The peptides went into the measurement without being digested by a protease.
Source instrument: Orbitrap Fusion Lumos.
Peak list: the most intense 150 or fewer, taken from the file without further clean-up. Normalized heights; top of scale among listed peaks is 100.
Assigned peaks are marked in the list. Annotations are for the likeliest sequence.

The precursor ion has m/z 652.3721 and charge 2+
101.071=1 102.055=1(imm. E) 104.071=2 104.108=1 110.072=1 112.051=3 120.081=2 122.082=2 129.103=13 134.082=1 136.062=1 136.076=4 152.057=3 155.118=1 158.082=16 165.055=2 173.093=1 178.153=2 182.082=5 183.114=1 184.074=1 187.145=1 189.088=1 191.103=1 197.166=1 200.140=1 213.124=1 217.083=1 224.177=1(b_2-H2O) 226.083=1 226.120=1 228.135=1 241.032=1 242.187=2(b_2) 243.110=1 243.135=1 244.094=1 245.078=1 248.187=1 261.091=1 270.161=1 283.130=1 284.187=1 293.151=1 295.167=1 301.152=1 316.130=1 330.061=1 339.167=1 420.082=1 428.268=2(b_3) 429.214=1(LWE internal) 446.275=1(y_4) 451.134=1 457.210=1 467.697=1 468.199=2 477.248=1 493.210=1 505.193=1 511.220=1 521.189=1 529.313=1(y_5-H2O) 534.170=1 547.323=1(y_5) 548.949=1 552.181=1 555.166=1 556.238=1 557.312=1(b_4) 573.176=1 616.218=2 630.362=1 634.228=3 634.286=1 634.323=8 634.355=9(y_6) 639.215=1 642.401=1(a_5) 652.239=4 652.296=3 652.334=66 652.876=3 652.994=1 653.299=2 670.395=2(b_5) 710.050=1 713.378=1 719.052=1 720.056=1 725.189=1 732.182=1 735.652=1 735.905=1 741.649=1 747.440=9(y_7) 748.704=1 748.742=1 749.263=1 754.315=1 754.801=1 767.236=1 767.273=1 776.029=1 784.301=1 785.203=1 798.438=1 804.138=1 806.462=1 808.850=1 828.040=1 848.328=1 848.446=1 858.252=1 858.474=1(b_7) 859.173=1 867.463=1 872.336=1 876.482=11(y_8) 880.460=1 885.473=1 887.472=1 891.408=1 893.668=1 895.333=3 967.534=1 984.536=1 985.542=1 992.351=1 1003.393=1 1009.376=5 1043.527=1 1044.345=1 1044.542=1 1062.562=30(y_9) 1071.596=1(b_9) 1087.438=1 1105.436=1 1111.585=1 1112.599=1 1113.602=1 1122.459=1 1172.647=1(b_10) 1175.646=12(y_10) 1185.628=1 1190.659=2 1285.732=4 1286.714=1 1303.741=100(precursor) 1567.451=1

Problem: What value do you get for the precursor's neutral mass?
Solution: The expression (m/z − 1.00728) × 2 evaluates to 1302.730 Da.

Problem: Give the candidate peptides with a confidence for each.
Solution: KLWEISTGRTL
Assignment confidence: firm
Not ruled out: -

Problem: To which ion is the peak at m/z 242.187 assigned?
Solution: Peak at m/z 242.187, assigned b_2: the first 2 residues (KL), charge 1+.